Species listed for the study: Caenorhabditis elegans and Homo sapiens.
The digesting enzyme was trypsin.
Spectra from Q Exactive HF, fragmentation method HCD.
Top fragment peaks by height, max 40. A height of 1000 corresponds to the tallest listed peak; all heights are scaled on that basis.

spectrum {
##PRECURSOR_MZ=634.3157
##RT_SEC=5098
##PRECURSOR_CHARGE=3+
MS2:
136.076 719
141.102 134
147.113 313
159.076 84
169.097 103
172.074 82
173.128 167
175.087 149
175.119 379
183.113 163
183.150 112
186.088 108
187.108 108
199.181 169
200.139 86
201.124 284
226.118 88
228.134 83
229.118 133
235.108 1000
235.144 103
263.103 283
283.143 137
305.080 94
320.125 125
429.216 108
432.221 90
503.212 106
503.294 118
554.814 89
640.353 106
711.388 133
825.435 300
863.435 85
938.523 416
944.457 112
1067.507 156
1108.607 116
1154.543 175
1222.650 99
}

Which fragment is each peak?
y1 +R 175.119; y4 +NTL 503.294; y5 +H 640.353; y6 +A 711.388; y7 +N 825.435; y8 +I 938.523; y10++ +GI 554.814; y11 +N 1222.650; b2 +DF 263.103; b3 +G 320.125; a2 235.108; internal NG 172.074; internal GQ 186.088; internal IN-CO 200.139; internal IN 228.134

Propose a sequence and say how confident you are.
#1 DFGSSGQNGIINAHNTLR | 99%

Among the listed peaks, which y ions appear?
y1, y4, y5, y6, y7, y8, y10 and y11.

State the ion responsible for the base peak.
The ion observed at m/z 235.108 is a2. It represents the first 2 residues (DF), charge 1+, minus CO.

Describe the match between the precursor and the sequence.
Calculation gives m/z 634.3135, hence an error of +3.4 ppm.